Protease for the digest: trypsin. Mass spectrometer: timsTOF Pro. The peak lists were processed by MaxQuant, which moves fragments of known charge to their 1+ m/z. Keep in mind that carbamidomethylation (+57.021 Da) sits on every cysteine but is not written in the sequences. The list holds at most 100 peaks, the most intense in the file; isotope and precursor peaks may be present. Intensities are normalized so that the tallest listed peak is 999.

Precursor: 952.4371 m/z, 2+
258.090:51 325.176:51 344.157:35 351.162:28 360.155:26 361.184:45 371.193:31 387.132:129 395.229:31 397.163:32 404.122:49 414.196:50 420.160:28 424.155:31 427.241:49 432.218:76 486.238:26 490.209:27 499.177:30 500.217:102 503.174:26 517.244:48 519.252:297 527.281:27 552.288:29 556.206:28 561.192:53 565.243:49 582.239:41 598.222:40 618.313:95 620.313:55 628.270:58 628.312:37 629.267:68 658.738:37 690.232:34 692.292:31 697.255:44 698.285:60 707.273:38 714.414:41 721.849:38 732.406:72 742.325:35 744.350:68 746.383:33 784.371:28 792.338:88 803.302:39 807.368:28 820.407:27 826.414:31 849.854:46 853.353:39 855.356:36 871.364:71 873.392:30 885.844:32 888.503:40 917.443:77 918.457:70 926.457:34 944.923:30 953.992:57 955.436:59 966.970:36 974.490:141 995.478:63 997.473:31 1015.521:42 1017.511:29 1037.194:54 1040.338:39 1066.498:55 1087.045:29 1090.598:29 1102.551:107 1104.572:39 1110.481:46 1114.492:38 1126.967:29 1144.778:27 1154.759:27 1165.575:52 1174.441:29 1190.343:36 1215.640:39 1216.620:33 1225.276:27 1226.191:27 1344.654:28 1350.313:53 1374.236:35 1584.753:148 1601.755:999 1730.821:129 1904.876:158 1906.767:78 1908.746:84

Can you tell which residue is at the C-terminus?
The residue is arginine (R).

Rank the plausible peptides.
[Acetyl]-MEPCELQNELVSAEGR (0.99)

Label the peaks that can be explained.
344.16	y3-NH3
361.18	y3
371.19	int ELQ
387.13	int EPC
432.22	y4
500.22	int PCEL
519.25	y5
618.31	y6
744.35	y13-NH3++
974.49	y9
1102.55	y10
1215.64	y11
1344.65	y12
1584.75	y14-NH3
1601.76	y14
1730.82	y15